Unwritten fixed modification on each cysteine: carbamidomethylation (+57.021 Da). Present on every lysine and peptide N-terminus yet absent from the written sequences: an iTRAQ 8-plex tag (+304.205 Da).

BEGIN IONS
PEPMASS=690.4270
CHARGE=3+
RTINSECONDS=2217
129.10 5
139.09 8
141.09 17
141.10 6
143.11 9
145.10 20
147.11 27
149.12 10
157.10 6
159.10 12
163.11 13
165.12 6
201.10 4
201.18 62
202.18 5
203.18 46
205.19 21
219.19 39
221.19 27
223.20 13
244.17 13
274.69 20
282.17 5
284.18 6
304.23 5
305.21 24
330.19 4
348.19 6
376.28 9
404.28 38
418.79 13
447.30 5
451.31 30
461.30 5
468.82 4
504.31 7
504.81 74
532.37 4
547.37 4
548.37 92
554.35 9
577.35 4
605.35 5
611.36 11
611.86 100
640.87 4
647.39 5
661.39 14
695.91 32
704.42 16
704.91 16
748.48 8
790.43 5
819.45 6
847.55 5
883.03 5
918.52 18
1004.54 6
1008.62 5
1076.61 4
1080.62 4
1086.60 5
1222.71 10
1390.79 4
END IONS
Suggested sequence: VKGDVDVSLPK
Assignment confidence: confident
Close rivals: none close
Calculated mass: 2068.2660 Da; Error: -3.3 ppm; Share of listed intensity explained: 52%
Ion assignments:
| m/z | ion |
|---|---|
| 451.31 | y1 |
| 548.37 | y2 |
| 274.69 | y2 2+ |
| 748.48 | y4 |
| 847.55 | y5 |
| 404.28 | b1 |
| 418.79 | b2 2+ |
| 447.30 | b3 2+ |
| 1008.62 | b4 |
| 504.81 | b4 2+ |
| 554.35 | b5 2+ |
| 1222.71 | b6 |
| 611.86 | b6 2+ |
| 661.39 | b7 2+ |
| 704.91 | b8 2+ |
| 1390.79 | b8-H2O |
| 695.91 | b8-H2O 2+ |
| 376.28 | a1 |
| 605.35 | internal KGD |
| 704.42 | internal KGDV |
| 305.21 | tag ion |

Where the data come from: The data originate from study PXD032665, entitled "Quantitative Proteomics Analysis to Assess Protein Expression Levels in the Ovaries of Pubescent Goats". The sample was prepared from Capra hircus. Recorded for this sample: strain: Anhui white goat; material: ovary; itraq mix: prepubertal and pubertal ovaries. Protease: trypsin. Instrument | Q Exactive HF.